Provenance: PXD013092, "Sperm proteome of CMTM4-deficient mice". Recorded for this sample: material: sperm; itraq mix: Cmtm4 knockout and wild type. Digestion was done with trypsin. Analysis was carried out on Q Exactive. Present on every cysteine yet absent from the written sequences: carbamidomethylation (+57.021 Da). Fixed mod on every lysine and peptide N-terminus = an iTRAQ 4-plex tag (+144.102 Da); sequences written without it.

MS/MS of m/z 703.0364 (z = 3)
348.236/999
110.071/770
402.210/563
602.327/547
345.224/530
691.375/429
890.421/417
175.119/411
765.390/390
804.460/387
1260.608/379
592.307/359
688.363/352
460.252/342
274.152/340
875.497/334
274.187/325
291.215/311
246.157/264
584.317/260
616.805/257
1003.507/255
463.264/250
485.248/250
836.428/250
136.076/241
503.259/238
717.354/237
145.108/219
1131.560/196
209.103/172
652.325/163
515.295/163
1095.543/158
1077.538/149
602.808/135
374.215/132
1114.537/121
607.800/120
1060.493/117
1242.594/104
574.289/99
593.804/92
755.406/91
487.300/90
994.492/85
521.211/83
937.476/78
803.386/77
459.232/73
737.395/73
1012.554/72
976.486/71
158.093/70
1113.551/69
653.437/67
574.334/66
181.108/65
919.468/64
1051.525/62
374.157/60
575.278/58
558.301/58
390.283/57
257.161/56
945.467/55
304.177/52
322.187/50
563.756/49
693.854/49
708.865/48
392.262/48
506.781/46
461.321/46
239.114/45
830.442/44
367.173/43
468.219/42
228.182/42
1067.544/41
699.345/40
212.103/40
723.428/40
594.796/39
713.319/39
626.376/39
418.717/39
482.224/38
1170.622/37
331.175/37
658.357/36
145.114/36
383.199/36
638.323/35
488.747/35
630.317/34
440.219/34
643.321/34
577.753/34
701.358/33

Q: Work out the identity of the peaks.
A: y1 +K = 291.215; y2 +G = 348.236; y3 +D = 463.264; y4 +E = 592.307; y5 +V = 691.375; y6 +L = 804.460; y7 +A = 875.497; y8 +H = 1012.554; y8²⁺ = 506.781; y10 +GT = 1170.622; b1 +E = 274.152; b2 +G = 331.175; b3 +A = 402.210; b4 +T = 503.259; b5 +V = 602.327; b6 +Y = 765.390; b7 +A = 836.428; b8 +T = 937.476; b9 +G = 994.492; b10 +T = 1095.543; b11²⁺ +H = 616.805; b12²⁺ +A = 652.325; b13²⁺ +L = 708.865; y1-NH3 = 274.187; y4-NH3 = 575.278; b4-H2O = 485.248; b5-H2O = 584.317; b8-H2O = 919.468; b9-H2O = 976.486; b10-H2O = 1077.538; b11-H2O²⁺ = 607.800; b12-H2O²⁺ = 643.321; a1 = 246.157; a3 = 374.215; a5 = 574.334; a6 = 737.395; a10 = 1067.544; internal HA-CO = 181.108; internal HA = 209.103; internal TH = 239.114; internal HAL = 322.187; internal GTHA = 367.173; imm. H = 110.071; imm. Y = 136.076; cleaved tag = 145.108

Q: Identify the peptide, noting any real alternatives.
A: {"EGATVYATGTHALVEDGK": "confident, 99%"}

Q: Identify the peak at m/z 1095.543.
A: m/z 1095.543 is identified as b10, representing the first 10 residues (EGATVYATGT), charge 1+.

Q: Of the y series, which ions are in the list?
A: y1, y2, y3, y4, y5, y6, y7, y8 and y10.

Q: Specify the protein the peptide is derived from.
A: Pyrroline-5-carboxylate reductase 2 (Pycr2, Q922Q4), residues 130 to 147.

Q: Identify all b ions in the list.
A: b1, b2, b3, b4, b5, b6, b7, b8, b9, b10, b11, b12 and b13.